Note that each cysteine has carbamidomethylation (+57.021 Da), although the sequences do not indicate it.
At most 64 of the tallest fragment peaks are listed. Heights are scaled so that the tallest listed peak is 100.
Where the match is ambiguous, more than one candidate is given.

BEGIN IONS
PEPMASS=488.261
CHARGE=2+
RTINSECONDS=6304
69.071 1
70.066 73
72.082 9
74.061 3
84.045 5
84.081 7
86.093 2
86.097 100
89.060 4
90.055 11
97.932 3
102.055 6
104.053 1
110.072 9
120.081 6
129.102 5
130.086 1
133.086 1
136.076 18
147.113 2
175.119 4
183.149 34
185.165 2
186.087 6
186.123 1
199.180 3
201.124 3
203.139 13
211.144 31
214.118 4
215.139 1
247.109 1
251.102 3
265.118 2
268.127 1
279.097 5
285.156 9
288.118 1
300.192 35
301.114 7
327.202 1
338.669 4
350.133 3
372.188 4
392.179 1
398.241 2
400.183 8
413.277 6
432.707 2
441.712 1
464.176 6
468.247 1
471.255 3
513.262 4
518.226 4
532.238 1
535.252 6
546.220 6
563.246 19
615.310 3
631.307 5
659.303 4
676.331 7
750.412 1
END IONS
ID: YDANVLPLA, 0.99
Modifications: none
Monoisotopic mass: 974.5073 Da
Species: Nematostella vectensis
Peptide ends: one end was not made by the enzyme
Order not shown by the fragments: Y1-D2
Marked peaks: 70.066 = imm. P, 72.082 = imm. V, 86.097 = imm. L/I, 90.055 = y1, 136.076 = imm. Y, 183.149 = int LP-CO, 186.087 = int AN, 186.123 = int NV-CO, 203.139 = y2, 211.144 = int LP, 214.118 = int NV, 251.102 = a2, 279.097 = b2, 285.156 = int ANV, 300.192 = y3, 301.114 = int DAN, 327.202 = int NVL, 350.133 = b3, 398.241 = int ANVL, 400.183 = int DANV, 413.277 = y4, 464.176 = b4, 535.252 = a5, 546.220 = b5-NH3, 563.246 = b5, 659.303 = b6-NH3, 676.331 = b6

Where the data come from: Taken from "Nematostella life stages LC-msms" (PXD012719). The sample was taken from Nematostella vectensis. Protein digestion was performed with trypsin. MS/MS on Q Exactive, fragmentation by HCD.